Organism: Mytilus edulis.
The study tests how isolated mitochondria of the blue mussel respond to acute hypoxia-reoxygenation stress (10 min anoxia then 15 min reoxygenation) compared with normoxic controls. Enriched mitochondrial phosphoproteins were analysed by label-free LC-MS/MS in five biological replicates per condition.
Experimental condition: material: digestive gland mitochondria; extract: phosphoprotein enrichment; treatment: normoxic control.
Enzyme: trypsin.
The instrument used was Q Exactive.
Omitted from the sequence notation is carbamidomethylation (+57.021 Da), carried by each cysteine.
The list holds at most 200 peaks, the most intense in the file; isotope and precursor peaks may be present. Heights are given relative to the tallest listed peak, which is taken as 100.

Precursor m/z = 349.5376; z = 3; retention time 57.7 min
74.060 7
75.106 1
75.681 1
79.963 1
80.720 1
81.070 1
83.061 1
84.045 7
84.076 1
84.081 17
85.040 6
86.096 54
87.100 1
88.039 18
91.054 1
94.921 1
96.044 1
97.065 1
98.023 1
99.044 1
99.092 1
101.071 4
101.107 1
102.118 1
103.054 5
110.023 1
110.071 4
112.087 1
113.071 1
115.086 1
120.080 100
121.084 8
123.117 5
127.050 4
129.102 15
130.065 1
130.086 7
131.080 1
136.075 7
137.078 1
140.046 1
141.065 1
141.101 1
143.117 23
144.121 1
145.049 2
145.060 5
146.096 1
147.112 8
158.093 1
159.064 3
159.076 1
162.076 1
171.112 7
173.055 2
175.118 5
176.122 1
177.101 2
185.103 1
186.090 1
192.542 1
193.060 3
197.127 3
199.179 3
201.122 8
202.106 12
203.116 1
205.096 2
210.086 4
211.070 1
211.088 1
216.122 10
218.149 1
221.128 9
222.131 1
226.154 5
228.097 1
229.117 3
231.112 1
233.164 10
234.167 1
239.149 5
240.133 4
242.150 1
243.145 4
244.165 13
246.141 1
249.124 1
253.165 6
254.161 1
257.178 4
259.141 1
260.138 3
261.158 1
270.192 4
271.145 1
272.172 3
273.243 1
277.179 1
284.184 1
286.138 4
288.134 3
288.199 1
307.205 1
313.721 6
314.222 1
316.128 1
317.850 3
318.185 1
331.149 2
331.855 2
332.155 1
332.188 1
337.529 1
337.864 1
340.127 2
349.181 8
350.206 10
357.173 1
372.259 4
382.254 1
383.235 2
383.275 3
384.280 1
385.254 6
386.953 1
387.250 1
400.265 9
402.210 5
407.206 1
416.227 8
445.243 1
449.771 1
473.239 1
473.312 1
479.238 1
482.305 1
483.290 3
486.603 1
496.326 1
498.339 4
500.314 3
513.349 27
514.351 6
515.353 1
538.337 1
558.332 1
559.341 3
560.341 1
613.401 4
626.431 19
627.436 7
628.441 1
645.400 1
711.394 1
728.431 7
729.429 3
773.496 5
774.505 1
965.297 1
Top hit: DGTFLIRPK (99%)
Mods: none | Chemical formula: C48H79N13O13 | Monoisotopic mass: 1045.5920 Da | Precursor error: -1.0 ppm | Explained intensity: 57% | Bonds covered: 7 of 8 | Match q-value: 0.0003 | Source protein: PIK3R1_2_3 (MEDL_24458, A0A8S3S046) | Organism: Mytilus edulis | Precursor neutral mass: 1045.591 Da | Stretches of unproven order: D1-G2
Interpreted peaks: 147.11 y1 | 74.06 y1++ | 244.17 y2 | 400.27 y3 | 513.35 y4 | 257.18 y4++ | 626.43 y5 | 313.72 y5++ | 773.50 y6 | 387.25 y6++ | 173.06 b2 | 129.10 y1-H2O | 130.09 y1-NH3 | 226.15 y2-H2O | 382.25 y3-H2O | 383.24 y3-NH3 | 496.33 y4-NH3 | 88.04 a1 | 145.06 a2 | 131.08 internal-GT-CO | 141.07 internal-GT-H2O | 159.08 internal-GT | 221.13 internal-TF-CO | 231.11 internal-TF-H2O | 233.16 internal-FL-CO | 249.12 internal-TF | 254.16 internal-RP | 261.16 internal-FL | 270.19 internal-IR | 383.28 internal-LIR | 84.08 Imm-K-NH3 | 86.10 Imm-L/I | 101.11 Imm-K | 112.09 Imm-R-NH3 | 120.08 Imm-F | 87.10 Imm-L/I isotope | 121.08 Imm-F isotope | 222.13 internal-TF-CO isotope | 234.17 internal-FL-CO isotope | 314.22 y5++ isotope | 384.28 internal-LIR isotope | 514.35 y4 isotope | 515.35 y4 2nd isotope | 627.44 y5 isotope | 628.44 y5 2nd isotope | 774.51 y6 isotope